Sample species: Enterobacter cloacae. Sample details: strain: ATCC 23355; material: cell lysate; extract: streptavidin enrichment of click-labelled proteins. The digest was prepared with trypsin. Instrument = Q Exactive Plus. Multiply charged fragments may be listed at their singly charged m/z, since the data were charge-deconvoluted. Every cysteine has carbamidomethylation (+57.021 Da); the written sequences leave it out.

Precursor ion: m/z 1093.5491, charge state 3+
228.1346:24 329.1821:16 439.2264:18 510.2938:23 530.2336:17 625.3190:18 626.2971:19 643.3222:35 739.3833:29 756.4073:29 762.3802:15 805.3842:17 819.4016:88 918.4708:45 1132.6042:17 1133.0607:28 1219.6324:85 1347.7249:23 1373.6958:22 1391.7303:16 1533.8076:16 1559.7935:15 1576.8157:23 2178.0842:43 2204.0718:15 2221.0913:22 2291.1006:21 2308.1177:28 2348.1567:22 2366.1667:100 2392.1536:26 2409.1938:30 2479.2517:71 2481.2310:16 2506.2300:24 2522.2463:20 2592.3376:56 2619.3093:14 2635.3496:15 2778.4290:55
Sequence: AQVMAGQARPAMPEAQWPWLTALAEALNEK
Conf.: low
Observed mass: 3277.625 Da
Labelled peaks: [(819.40, "b16(2+)"), (2348.16, "y21-H2O"), (2366.17, "y21"), (2392.15, "b22"), (2522.25, "y22"), (2778.43, "y25")]